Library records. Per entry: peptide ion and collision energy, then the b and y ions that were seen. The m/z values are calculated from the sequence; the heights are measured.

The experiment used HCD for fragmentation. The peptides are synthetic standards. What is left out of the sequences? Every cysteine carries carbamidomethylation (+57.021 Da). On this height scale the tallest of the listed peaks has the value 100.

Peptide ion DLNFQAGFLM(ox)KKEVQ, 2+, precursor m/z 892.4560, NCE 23
mass=147.076, height=54 [y1] | mass=229.118, height=13 [b2] |
mass=246.145, height=9 [y2] | mass=343.161, height=20 [b3] |
mass=490.230, height=12 [b4] | mass=503.282, height=8 [y4] |
mass=618.288, height=8 [b5] | mass=631.377, height=8 [y5] |
mass=647.845, height=6 [y11^2] | mass=705.366, height=5 [b12^2] |
mass=721.379, height=21 [y12^2] | mass=746.347, height=19 [b7] |
mass=769.887, height=36 [b13^2] | mass=778.413, height=33 [y6] |
mass=819.421, height=100 [b14^2] | mass=834.943, height=22 [y14^2] |
mass=1095.587, height=17 [y9] | mass=1166.624, height=15 [y10]

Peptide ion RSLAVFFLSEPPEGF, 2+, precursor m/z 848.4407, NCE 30
mass=166.086, height=5 [y1] | mass=223.108, height=2 [y2] |
mass=411.237, height=2 [b7^2] | mass=428.262, height=2 [b4] |
mass=449.203, height=14 [y4] | mass=467.779, height=1 [b8^2] |
mass=527.330, height=8 [b5] | mass=546.256, height=100 [y5] |
mass=674.398, height=6 [b6] | mass=821.467, height=8 [b7] |
mass=934.551, height=8 [b8] | mass=1021.583, height=6 [b9] |
mass=1150.625, height=57 [b10] | mass=1247.678, height=2 [b11]

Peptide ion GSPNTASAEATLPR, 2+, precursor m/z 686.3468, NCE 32
mass=145.061, height=2 [b2] | mass=175.119, height=5 [y1] |
mass=242.114, height=2 [b3] | mass=272.172, height=28 [y2] |
mass=356.156, height=3 [b4] | mass=385.256, height=13 [y3] |
mass=457.204, height=6 [b5] | mass=486.303, height=12 [y4] |
mass=528.241, height=4 [b6] | mass=557.341, height=25 [y5] |
mass=614.320, height=70 [y12^2] | mass=686.383, height=61 [y6] |
mass=757.420, height=35 [y7] | mass=844.452, height=100 [y8] |
mass=915.489, height=59 [y9] | mass=1016.537, height=44 [y10] |
mass=1130.580, height=21 [y11] | mass=1227.633, height=4 [y12]

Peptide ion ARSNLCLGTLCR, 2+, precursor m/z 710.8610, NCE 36
mass=175.119, height=100 [y1] | mass=228.146, height=12 [b2] |
mass=335.150, height=9 [y2] | mass=448.234, height=12 [y3] |
mass=542.305, height=10 [b5] | mass=606.303, height=52 [y5] |
mass=675.342, height=13 [y11^2] | mass=719.387, height=30 [y6] |
mass=815.419, height=14 [b7] | mass=872.441, height=14 [b8] |
mass=879.418, height=75 [y7] | mass=973.488, height=32 [b9] |
mass=992.502, height=28 [y8] | mass=1086.572, height=22 [b10] |
mass=1106.545, height=24 [y9] | mass=1193.577, height=71 [y10] |
mass=1246.603, height=9 [b11]

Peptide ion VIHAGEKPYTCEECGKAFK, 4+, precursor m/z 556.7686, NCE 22
mass=147.113, height=2 [y1] | mass=213.160, height=12 [b2] |
mass=275.671, height=1 [y5^2] | mass=350.219, height=21 [b3] |
mass=355.686, height=6 [y6^2] | mass=365.218, height=2 [y3] |
mass=368.211, height=3 [b7^2] | mass=420.208, height=3 [y7^2] |
mass=421.256, height=8 [b4] | mass=462.555, height=1 [b12^3] |
mass=497.220, height=17 [y12^3] | mass=539.918, height=2 [y13^3] |
mass=550.335, height=3 [y5] | mass=564.744, height=1 [y9^2] |
mass=601.940, height=23 [y15^3] | mass=607.320, height=4 [b6] |
mass=615.268, height=5 [y10^2] | mass=625.619, height=56 [y16^3] |
mass=628.808, height=4 [b11^2] | mass=644.298, height=1 [b17^3] |
mass=671.305, height=100 [y17^3] | mass=693.330, height=12 [b12^2] |
mass=696.800, height=5 [y11^2] | mass=709.000, height=7 [y18^3] |
mass=710.365, height=4 [y6] | mass=735.415, height=6 [b7] |
mass=745.326, height=10 [y12^2] | mass=757.851, height=5 [b13^2] |
mass=839.408, height=1 [y7] | mass=902.406, height=2 [y15^2]

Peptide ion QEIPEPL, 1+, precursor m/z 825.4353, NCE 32
mass=229.155, height=100 [y2] | mass=258.108, height=22 [b2] |
mass=358.197, height=1 [y3] | mass=371.193, height=15 [b3] |
mass=455.250, height=17 [y4] | mass=568.334, height=3 [y5] |
mass=597.288, height=2 [b5]

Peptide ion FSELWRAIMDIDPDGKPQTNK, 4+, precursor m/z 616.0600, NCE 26
mass=147.113, height=7 [y1] | mass=235.108, height=23 [b2] |
mass=261.156, height=4 [y2] | mass=362.203, height=2 [y3] |
mass=364.150, height=9 [b3] | mass=386.719, height=12 [y7^2] |
mass=410.211, height=4 [b6^2] | mass=444.233, height=3 [y8^2] |
mass=445.730, height=6 [b7^2] | mass=477.234, height=3 [b4] |
mass=492.759, height=100 [y9^2] | mass=502.272, height=4 [b8^2] |
mass=550.273, height=14 [y10^2] | mass=587.315, height=24 [y5] |
mass=606.815, height=21 [y11^2] | mass=625.305, height=6 [b10^2] |
mass=662.335, height=24 [y17^3] | mass=663.314, height=3 [b5] |
mass=664.328, height=16 [y12^2] | mass=700.030, height=22 [y18^3] |
mass=729.848, height=27 [y13^2] | mass=743.044, height=52 [y19^3] |
mass=772.055, height=54 [y20^3] | mass=772.376, height=74 [b20^3] |
mass=786.390, height=4 [y14^2] | mass=819.415, height=6 [b6] |
mass=821.909, height=4 [y15^2] | mass=887.458, height=4 [y8] |
mass=890.452, height=9 [b7] | mass=984.511, height=17 [y9] |
mass=1003.536, height=13 [b8] | mass=1099.538, height=6 [y10] |
mass=1134.576, height=6 [b9] | mass=1249.603, height=3 [b10] |
mass=1477.714, height=2 [b12]

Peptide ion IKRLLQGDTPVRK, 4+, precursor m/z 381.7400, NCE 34
mass=147.113, height=5 [y1] | mass=199.647, height=2 [b3^2] |
mass=250.171, height=49 [y4^2] | mass=256.189, height=3 [b4^2] |
mass=300.695, height=14 [y5^2] | mass=303.214, height=15 [y2] |
mass=312.731, height=2 [b5^2] | mass=376.761, height=3 [b6^2] |
mass=386.719, height=3 [y7^2] | mass=398.287, height=9 [b3] |
mass=402.282, height=38 [y3] | mass=405.271, height=5 [b7^2] |
mass=407.915, height=2 [b11^3] | mass=428.258, height=7 [y11^3] |
mass=459.949, height=3 [b12^3] | mass=462.785, height=17 [b8^2] |
mass=470.956, height=9 [y12^3] | mass=499.335, height=100 [y4] |
mass=511.371, height=13 [b4] | mass=513.309, height=3 [b9^2] |
mass=600.383, height=16 [y5] | mass=624.456, height=4 [b5] |
mass=641.883, height=3 [y11^2] | mass=715.410, height=5 [y6] |
mass=752.514, height=2 [b6] | mass=772.431, height=12 [y7] |
mass=809.536, height=2 [b7] | mass=924.562, height=4 [b8]